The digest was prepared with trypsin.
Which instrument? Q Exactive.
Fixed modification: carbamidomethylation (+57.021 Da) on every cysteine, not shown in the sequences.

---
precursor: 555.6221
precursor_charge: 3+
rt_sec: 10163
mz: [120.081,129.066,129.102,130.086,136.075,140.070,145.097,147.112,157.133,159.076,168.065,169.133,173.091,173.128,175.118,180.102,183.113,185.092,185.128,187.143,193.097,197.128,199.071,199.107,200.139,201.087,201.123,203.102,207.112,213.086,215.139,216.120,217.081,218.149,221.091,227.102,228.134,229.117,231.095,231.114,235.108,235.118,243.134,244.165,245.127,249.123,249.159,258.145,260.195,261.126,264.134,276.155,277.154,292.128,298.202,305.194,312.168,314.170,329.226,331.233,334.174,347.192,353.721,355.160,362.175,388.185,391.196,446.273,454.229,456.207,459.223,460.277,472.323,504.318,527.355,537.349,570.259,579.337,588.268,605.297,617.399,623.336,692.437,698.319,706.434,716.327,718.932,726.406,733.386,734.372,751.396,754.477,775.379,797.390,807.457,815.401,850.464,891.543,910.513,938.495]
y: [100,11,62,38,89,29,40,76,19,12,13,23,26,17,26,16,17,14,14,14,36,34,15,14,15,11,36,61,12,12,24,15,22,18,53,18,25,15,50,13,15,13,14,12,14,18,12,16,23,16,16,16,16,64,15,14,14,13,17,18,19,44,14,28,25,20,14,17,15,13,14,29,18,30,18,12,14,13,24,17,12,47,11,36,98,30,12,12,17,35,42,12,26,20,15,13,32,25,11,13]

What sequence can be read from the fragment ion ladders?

The neutral mass calculated from the precursor m/z 555.6221 and charge 3+ is 1663.844 Da.

We read the y series from the C-terminus, starting from water plus a proton (19.018):
y1 147.112: +128.094 = K
y2 276.155: +129.043 = E
y3 347.192: +71.037 = A
y4 460.277: +113.085 = L/I
y5 623.336: +163.059 = Y
y6 751.396: +128.060 = Q
y7 850.464: +99.068 = V
Gap from the last y ion to MH+: 814.39 = residues not identified by this step

Here is the b series, read from the N-terminus and starting from a proton (1.007):
b2 261.126: +260.119 = tentatively L/I + M(+15.99), or P + Y, order unknown
b3 362.175: +101.049 = T
b4 459.223: +97.048 = P
b5 588.268: +129.045 = E
b6 716.327: +128.059 = Q
b7 815.401: +99.074 = V

These singly charged ions give only part of the sequence: <260.119>TPEQVVQYLAEK. Each L may be isoleucine.

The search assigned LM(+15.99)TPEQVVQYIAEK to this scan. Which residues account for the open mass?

LM(+15.99) weighs 260.119, for the gap of 260.119.
Peptide mass: 1663.849 Da (calculated).

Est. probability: 0.99
Explained peaks:
mz,ion
136.075,Imm-Y
147.112,y1+
129.102,y1-H2O+
623.336,y5+
347.192,y3+
751.396,y6+
130.086,y1-NH3+
698.319,b6-H2O+
734.372,y6-NH3+
197.128,b2-CH4SO+
850.464,y7+
716.327,b6+
460.277,y4+
355.160,PEQ internal
362.175,b3+
588.268,b5+
797.390,b7-H2O+
733.386,y6-H2O+
276.155,y2+
261.126,b2+
258.145,y2-H2O+
454.229,PEQV internal
459.223,b4+
391.196,VQY internal
570.259,b5-H2O+
815.401,b7+
456.207,TPEQ internal
314.170,IAE internal